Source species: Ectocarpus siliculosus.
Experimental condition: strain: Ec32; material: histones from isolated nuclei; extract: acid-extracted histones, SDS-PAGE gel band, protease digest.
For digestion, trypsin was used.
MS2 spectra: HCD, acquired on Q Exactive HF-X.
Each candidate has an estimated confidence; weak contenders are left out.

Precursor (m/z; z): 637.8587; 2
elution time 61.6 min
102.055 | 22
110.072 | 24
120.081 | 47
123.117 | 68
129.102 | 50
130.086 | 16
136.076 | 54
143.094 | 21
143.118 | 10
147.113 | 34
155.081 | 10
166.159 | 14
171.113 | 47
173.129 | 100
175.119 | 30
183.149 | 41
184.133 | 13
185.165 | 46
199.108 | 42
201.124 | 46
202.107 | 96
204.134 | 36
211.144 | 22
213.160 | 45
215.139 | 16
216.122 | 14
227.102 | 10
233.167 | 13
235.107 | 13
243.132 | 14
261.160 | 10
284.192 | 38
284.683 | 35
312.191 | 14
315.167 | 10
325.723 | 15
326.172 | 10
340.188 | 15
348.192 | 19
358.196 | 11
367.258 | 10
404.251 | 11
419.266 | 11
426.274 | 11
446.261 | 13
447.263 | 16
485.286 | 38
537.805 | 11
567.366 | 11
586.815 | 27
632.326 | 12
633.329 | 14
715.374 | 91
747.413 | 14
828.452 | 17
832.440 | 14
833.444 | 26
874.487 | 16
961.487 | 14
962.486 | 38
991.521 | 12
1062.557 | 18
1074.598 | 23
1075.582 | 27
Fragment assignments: y1+ at 175.119 | y7+ at 715.374 | y8+ at 828.452 | y9+ at 991.521 | y10+ at 1062.557 | b2+ at 213.160 | b4+ at 447.263 | a2+ at 185.165 | a4+ at 419.266 | int(GGSL) at 315.167 | int(LAY) at 348.192 | immonium E at 102.055 | immonium Y at 136.076
Call: VLAYLPGGSLER
Confidence in the match: 0.90
Mass error: -0.1 ppm
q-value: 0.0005
Protein match: Uncharacterized protein (Esi_0014_0080, D8LEV7)
Location: 823-834
Protein's organism: Ectocarpus siliculosus
Observed mass: 1273.703 Da
Stretches of unproven order: V1-L2, P6-E11